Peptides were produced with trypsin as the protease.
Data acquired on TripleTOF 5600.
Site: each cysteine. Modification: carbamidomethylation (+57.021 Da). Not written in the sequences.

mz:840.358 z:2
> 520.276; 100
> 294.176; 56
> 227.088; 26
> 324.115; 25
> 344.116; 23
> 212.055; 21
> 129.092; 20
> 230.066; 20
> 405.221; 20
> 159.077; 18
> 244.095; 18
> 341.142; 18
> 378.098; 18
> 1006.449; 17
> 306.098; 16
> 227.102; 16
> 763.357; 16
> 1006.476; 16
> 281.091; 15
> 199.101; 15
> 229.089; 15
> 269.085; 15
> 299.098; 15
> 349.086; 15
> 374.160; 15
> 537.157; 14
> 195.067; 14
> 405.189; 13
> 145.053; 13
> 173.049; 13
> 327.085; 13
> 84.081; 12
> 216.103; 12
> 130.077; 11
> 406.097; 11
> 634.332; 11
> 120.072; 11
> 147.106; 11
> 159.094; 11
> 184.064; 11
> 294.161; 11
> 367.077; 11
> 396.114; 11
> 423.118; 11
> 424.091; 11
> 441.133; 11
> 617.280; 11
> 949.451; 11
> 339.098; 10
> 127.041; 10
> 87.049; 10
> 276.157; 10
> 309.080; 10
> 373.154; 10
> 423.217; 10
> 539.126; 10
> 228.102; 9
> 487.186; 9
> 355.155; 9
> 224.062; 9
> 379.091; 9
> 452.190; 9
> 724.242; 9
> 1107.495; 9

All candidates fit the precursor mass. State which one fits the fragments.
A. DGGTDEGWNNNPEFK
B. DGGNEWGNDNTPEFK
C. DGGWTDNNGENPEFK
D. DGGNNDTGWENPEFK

Candidate D: DGGNNDTGWENPEFK. Matches (b and y ions) = 4 for A, 4 for B, 5 for C and 9 for D.

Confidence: very strong
Identified fragments: {"294.176": "y2", "423.217": "y3", "520.276": "y4", "634.332": "y5", "763.357": "y6", "949.451": "y7", "1006.476": "y8", "1107.495": "y9", "344.116": "b4", "405.221": "y3-18", "617.280": "y5-17", "327.085": "b4-17", "441.133": "b5-17", "341.142": "internal ENP", "84.081": "K-17 immonium", "159.094": "W immonium"}